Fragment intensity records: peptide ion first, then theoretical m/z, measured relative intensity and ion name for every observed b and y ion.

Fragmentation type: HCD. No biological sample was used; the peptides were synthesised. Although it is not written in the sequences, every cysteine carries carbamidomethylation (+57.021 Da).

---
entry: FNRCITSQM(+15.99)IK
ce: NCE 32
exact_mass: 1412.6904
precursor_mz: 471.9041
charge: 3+
mass: [147.113, 209.614, 260.197, 262.119, 289.629, 311.665, 346.171, 362.189, 396.695, 407.232, 418.220, 440.211, 535.291, 576.797, 578.250, 622.323, 633.818, 691.334, 723.371, 792.382, 836.455, 879.414]
h: [0.39, 0.01, 0.21, 0.09, 0.20, 0.06, 0.03, 0.02, 0.07, 0.32, 0.29, 0.02, 0.17, 0.17, 0.72, 1.00, 0.43, 0.30, 0.71, 0.05, 0.02, 0.02]
ann: ["y1", "b3++", "y2", "b2", "b4++", "y5++", "b5++", "y6++", "b6++", "y3", "b3", "b7++", "y4", "y9++", "b4", "y5", "y10++", "b5", "y6", "b6", "y7", "b7"]

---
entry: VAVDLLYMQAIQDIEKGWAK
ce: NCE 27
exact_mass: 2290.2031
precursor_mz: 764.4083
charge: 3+
mass: [147.113, 171.113, 218.150, 270.181, 385.208, 461.251, 498.292, 589.346, 594.325, 611.376, 629.843, 693.872, 718.388, 759.393, 831.472, 840.924, 897.466, 946.499, 954.008, 1011.522, 1061.056, 1074.558, 1096.575, 1187.642, 1258.679, 1386.738]
h: [0.06, 0.64, 0.10, 0.11, 0.12, 0.08, 0.11, 0.07, 0.04, 0.08, 0.08, 0.14, 0.07, 0.42, 0.05, 1.00, 0.60, 0.08, 0.31, 0.81, 0.68, 0.09, 0.21, 0.10, 0.05, 0.04]
ann: ["y1", "b2", "y2", "b3", "b4", "y4", "b5", "y5", "y10++", "b6", "y11++", "y12++", "y6", "y13++", "y7", "y14++", "y15++", "y8", "y16++", "y17++", "y18++", "y9", "y19++", "y10", "y11", "y12"]

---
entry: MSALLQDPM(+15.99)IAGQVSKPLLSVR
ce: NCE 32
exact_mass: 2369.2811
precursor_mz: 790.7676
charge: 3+
mass: [175.119, 219.080, 274.187, 290.117, 342.724, 361.219, 403.201, 474.303, 516.285, 587.388, 592.362, 627.880, 644.344, 684.440, 757.940, 806.466, 812.535, 863.980, 899.567, 928.009, 984.551, 998.636, 1041.093, 1126.694, 1183.716, 1254.753, 1367.837, 1611.925]
h: [0.11, 0.16, 0.02, 0.75, 0.02, 0.10, 0.31, 0.05, 0.07, 0.01, 0.08, 0.09, 0.02, 0.57, 0.04, 1.00, 0.10, 0.28, 0.34, 0.17, 0.19, 0.19, 0.03, 0.06, 0.37, 0.36, 0.11, 0.02]
ann: ["y1", "b2", "y2", "b3", "y6++", "y3", "b4", "y4", "b5", "y5", "y11++", "y12++", "b6", "y6", "y14++", "y15++", "y7", "y16++", "y8", "y17++", "y18++", "y9", "y19++", "y10", "y11", "y12", "y13", "y15"]

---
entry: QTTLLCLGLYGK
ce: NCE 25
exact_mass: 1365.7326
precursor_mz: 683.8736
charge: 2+
mass: [147.113, 204.134, 230.114, 331.161, 367.198, 405.713, 444.245, 462.255, 480.282, 518.797, 537.303, 557.329, 569.320, 619.844, 650.387, 717.360, 810.418, 830.444, 887.466, 923.502, 1000.550, 1036.586, 1137.634, 1163.613, 1220.634, 1238.681]
h: [0.04, 0.25, 0.27, 0.05, 0.28, 0.01, 0.09, 0.06, 0.07, 0.05, 0.37, 0.08, 0.05, 0.01, 0.27, 0.01, 1.00, 0.01, 0.02, 0.76, 0.02, 0.19, 0.39, 0.02, 0.02, 0.05]
ann: ["y1", "y2", "b2", "b3", "y3", "y7++", "b4", "y8++", "y4", "y9++", "y5", "b5", "y10++", "y11++", "y6", "b6", "y7", "b7", "b8", "y8", "b9", "y9", "y10", "b10", "b11", "y11"]

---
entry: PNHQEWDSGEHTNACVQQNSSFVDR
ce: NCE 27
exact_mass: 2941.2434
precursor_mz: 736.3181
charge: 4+
mass: [175.119, 290.146, 389.214, 535.222, 536.283, 588.566, 606.263, 623.315, 710.347, 773.986, 802.330, 824.390, 882.345, 931.879, 952.448, 995.908, 1059.938, 1080.507, 1180.465]
h: [0.15, 0.13, 0.14, 0.08, 0.26, 0.04, 0.06, 0.38, 0.42, 0.06, 0.41, 0.49, 1.00, 0.56, 0.44, 0.26, 0.08, 0.14, 0.05]
ann: ["y1", "y2", "y3", "b14+++", "y4", "b15+++", "b5", "y5", "y6", "b20+++", "b14++", "y7", "b15++", "b16++", "y8", "b17++", "b18++", "y9", "b10"]

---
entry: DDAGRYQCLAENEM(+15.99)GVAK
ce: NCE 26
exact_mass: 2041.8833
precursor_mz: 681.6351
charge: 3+
mass: [147.113, 218.150, 231.061, 302.098, 374.240, 382.684, 403.675, 447.205, 482.724, 483.690, 515.221, 521.275, 540.232, 575.751, 640.272, 650.318, 697.294, 761.815, 764.361, 806.343, 871.403, 893.403, 906.922, 964.435, 964.440, 966.373, 1077.525, 1079.458, 1150.495]
h: [0.13, 0.28, 0.31, 0.03, 0.14, 0.05, 0.10, 0.03, 0.11, 0.81, 0.05, 0.16, 0.44, 0.22, 0.10, 0.16, 0.04, 0.04, 0.59, 0.40, 0.21, 0.89, 0.39, 1.00, 1.00, 0.54, 0.19, 0.31, 0.16]
ann: ["y1", "y2", "b2", "b3", "y4", "y7++", "b7++", "y8++", "y9++", "b8++", "b5", "y5", "b9++", "b10++", "b11++", "y6", "b12++", "b13++", "y7", "b7", "y15++", "y8", "y16++", "y17++", "y9", "b8", "y10", "b9", "b10"]

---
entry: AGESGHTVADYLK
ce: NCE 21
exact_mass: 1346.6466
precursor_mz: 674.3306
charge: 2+
mass: [129.066, 147.113, 258.108, 260.197, 345.140, 402.162, 405.224, 423.260, 473.753, 538.287, 539.221, 545.780, 609.324, 610.301, 638.812, 640.269, 708.393, 739.337, 809.440, 925.401, 946.499, 1003.521, 1088.464, 1090.553, 1201.548]
h: [0.07, 0.42, 0.11, 0.20, 0.34, 0.22, 0.14, 0.95, 0.16, 0.09, 0.41, 1.00, 0.33, 0.39, 0.24, 0.29, 0.24, 0.24, 0.46, 0.92, 0.36, 0.37, 0.30, 0.14, 0.62]
ann: ["b2", "y1", "b3", "y2", "b4", "b5", "y7++", "y3", "y8++", "y4", "b6", "y10++", "y5", "y11++", "y12++", "b7", "y6", "b8", "y7", "b10", "y8", "y9", "b11", "y10", "b12"]

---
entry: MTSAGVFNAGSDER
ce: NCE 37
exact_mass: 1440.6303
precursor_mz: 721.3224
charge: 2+
mass: [175.119, 233.095, 304.162, 320.127, 391.165, 419.188, 448.186, 506.221, 563.242, 634.279, 748.322, 895.390, 994.459, 1051.480, 1122.517, 1209.549, 1310.597]
h: [0.25, 0.19, 0.96, 0.05, 0.02, 0.03, 0.04, 0.05, 0.24, 0.23, 0.40, 1.00, 0.18, 0.62, 0.21, 0.37, 0.06]
ann: ["y1", "b2", "y2", "b3", "b4", "y3", "b5", "y4", "y5", "y6", "y7", "y8", "y9", "y10", "y11", "y12", "y13"]

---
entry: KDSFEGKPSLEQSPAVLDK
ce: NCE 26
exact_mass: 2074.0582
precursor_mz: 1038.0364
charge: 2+
mass: [262.140, 375.224, 474.292, 607.272, 642.382, 664.294, 729.414, 792.389, 801.394, 850.928, 857.473, 907.470, 916.475, 964.984, 973.989, 986.515, 1089.557, 1218.600, 1283.684, 1346.659, 1433.691, 1468.801, 1700.849]
h: [0.08, 0.25, 0.06, 0.17, 0.21, 0.07, 0.09, 0.93, 0.09, 0.31, 0.11, 0.33, 0.36, 0.68, 0.26, 0.07, 0.09, 0.08, 1.00, 0.11, 0.19, 0.21, 0.14]
ann: ["y2", "y3", "y4", "b5", "y6", "b6", "y7", "b7", "b15++", "b16++", "y8", "b17++", "y17++", "b18++", "y18++", "y9", "b10", "b11", "y12", "b12", "b13", "y14", "b16"]

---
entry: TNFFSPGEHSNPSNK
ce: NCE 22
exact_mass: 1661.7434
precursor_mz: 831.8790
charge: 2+
mass: [147.113, 216.098, 363.166, 445.241, 510.235, 533.749, 577.265, 597.267, 646.315, 650.799, 724.334, 781.355, 783.374, 1017.442, 1066.491, 1153.523, 1218.517, 1300.592]
h: [0.04, 0.16, 0.38, 0.36, 0.16, 0.04, 0.05, 0.28, 0.06, 0.14, 0.44, 0.04, 0.18, 0.06, 1.00, 0.43, 0.19, 0.15]
ann: ["y1", "b2", "b3", "y4", "b4", "y10++", "y11++", "b5", "y6", "y12++", "y13++", "y14++", "y7", "b9", "y10", "y11", "b11", "y12"]

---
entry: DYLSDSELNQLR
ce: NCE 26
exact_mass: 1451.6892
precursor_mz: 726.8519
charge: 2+
mass: [175.119, 279.098, 288.203, 392.182, 416.262, 479.214, 487.749, 530.305, 587.807, 594.241, 643.389, 772.431, 810.315, 859.463, 923.399, 974.490, 1061.522, 1174.606]
h: [0.14, 0.78, 0.10, 0.23, 0.09, 0.08, 0.02, 0.18, 0.13, 0.04, 0.22, 0.18, 0.03, 0.33, 0.03, 0.44, 1.00, 0.27]
ann: ["y1", "b2", "y2", "b3", "y3", "b4", "y8++", "y4", "y10++", "b5", "y5", "y6", "b7", "y7", "b8", "y8", "y9", "y10"]